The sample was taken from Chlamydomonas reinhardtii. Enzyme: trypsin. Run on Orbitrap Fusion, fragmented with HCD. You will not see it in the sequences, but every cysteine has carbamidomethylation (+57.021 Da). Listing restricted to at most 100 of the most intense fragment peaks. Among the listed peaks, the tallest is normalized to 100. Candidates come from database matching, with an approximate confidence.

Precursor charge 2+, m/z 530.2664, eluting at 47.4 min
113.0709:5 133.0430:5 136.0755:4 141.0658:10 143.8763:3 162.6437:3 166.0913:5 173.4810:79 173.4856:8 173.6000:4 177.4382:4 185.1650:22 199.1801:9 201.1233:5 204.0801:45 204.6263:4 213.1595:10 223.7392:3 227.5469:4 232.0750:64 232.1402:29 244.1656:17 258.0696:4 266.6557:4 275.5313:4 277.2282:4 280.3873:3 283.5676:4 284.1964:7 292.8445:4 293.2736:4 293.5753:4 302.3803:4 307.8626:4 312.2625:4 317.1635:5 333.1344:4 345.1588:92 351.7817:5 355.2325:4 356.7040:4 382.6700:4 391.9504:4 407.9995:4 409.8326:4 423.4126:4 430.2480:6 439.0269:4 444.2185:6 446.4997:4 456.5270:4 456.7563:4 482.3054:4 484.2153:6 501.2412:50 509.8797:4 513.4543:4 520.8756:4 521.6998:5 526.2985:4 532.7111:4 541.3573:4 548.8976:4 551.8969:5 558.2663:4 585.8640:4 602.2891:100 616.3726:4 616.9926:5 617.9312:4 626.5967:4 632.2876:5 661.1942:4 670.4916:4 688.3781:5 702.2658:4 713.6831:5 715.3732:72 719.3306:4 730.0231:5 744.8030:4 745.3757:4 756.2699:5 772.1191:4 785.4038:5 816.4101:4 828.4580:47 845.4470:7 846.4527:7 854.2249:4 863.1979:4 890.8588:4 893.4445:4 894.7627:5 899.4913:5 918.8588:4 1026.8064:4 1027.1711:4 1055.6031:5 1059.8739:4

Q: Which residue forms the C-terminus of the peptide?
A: R (arginine).

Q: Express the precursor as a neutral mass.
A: 1058.518 Da [(m/z − 1.00728) × 2].

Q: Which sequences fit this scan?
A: CALITGPDGR
P(correct): 99%

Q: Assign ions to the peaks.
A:
ion	m/z
a1	133.0430
a2	204.0801
b2	232.0750
y2	232.1402
a3	317.1635
b3	345.1588
y4	444.2185
y5-NH3	484.2153
y5	501.2412
y6	602.2891
y7	715.3732
y8	828.4580
y9	899.4913

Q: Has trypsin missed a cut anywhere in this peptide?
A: Count: 0.